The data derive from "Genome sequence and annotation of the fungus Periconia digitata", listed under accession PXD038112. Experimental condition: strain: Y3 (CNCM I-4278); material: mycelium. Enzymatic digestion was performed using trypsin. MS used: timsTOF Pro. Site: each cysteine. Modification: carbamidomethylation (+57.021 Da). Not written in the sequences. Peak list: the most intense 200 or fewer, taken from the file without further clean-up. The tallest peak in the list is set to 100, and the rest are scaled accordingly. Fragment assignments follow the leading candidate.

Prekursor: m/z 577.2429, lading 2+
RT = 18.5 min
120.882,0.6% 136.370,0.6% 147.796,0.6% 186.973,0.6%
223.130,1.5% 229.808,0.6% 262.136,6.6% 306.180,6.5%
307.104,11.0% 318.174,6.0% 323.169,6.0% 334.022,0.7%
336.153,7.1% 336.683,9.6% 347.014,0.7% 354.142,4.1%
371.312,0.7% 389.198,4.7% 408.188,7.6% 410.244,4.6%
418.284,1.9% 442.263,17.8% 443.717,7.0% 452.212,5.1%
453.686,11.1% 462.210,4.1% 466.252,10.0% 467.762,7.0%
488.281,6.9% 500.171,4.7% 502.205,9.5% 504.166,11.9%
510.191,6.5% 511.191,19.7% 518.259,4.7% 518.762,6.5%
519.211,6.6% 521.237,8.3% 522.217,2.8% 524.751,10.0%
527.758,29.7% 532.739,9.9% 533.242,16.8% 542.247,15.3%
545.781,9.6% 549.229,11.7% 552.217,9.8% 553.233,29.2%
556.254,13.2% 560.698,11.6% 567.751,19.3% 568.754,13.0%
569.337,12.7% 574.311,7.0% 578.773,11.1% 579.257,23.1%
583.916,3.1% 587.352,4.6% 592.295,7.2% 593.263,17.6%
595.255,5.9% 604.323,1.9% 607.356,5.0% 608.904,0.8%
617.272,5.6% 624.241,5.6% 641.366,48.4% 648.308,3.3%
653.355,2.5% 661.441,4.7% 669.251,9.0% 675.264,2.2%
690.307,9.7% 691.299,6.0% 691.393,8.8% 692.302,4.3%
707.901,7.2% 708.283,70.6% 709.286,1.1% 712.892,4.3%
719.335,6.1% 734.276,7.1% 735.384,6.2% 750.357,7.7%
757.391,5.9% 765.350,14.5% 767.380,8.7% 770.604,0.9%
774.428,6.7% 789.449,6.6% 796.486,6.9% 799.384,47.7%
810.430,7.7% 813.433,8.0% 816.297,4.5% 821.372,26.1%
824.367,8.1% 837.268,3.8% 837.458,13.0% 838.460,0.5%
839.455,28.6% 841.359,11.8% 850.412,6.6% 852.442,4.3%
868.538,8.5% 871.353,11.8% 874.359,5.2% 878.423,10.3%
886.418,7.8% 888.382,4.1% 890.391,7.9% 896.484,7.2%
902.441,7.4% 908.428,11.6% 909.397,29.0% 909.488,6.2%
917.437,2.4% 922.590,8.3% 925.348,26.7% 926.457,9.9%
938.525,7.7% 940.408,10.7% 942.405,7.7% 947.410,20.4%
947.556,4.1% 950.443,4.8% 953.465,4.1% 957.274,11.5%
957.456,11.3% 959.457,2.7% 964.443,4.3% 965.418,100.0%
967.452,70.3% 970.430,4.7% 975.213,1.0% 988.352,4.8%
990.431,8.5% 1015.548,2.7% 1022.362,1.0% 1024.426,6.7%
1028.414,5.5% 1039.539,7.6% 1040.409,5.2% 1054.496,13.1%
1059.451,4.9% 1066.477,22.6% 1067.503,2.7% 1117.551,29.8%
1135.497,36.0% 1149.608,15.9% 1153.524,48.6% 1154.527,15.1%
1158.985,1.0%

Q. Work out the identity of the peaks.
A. 262.14: y2 +DK; 522.22: y4 +ME; 593.26: y5 +A; 708.28: y6 +D; 821.37: y7 +I; 965.42: y9 +GS; 890.39: y8-H2O; 947.41: y9-H2O; 874.36: b9-H2O; 709.29: y6 isotope

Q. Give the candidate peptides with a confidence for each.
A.
1. GMGSIDAMEDK (prob. 99%)

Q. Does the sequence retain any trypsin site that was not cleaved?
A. No, none.

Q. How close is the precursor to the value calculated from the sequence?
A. Against the calculated m/z of 577.2468, the error is -6.8 ppm.